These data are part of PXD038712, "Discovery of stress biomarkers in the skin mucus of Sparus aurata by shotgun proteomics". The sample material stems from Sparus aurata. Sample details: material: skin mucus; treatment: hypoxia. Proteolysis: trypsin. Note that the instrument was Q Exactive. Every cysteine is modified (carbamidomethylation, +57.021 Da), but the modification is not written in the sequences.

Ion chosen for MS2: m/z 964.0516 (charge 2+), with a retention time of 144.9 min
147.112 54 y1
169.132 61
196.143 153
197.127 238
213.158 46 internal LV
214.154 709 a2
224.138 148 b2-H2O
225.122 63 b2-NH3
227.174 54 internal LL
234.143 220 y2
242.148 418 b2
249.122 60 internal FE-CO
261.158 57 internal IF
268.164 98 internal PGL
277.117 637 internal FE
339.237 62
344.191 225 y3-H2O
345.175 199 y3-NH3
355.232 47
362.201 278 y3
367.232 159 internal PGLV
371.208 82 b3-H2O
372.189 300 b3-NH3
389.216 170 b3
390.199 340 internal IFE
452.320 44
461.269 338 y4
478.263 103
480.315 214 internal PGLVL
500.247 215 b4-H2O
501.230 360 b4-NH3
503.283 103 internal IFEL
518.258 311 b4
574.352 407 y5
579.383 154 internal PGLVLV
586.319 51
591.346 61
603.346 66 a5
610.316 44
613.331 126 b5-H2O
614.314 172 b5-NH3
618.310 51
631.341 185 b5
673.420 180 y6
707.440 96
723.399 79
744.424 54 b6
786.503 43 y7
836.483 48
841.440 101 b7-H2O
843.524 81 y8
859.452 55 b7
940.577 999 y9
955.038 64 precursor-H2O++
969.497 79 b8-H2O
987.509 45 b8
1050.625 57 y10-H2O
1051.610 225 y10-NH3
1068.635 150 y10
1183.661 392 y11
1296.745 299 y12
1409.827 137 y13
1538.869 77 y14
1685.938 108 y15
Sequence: QIFELLDQPGLVLVQSK - 99%
PTMs: none; Elemental formula: C89H147N21O26; Calculated mass: 1926.0826 Da; Mass error: +3.1 ppm; Backbone bonds with an ion: 15 of 16; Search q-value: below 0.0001